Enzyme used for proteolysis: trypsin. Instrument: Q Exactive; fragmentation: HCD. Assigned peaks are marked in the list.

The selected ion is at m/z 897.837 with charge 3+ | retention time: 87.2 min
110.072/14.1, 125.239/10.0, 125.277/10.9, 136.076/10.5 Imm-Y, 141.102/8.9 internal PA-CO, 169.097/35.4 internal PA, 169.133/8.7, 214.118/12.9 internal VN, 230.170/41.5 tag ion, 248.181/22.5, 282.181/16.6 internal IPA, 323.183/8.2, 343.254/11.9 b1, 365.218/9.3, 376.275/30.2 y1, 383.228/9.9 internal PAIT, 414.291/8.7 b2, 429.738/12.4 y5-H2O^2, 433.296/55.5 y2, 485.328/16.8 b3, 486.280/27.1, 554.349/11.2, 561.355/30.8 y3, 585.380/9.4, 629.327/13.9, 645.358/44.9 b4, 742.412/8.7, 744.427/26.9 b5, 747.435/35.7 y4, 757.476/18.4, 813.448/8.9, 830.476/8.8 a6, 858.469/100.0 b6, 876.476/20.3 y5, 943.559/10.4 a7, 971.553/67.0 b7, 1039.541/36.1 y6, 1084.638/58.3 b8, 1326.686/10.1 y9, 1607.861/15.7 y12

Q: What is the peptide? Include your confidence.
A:
  (tmt)-LAAC(cam)VNIIPAITSVYEWQGK(tmt) (prob. 99%)

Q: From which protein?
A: Protein CutA homolog (LOC115540752, A0A8C4Z5A6), residues 79 to 98.

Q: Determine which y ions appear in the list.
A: y1, y2, y3, y4, y5, y6, y9 and y12.

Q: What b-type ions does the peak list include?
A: b1, b2, b3, b4, b5, b6, b7 and b8.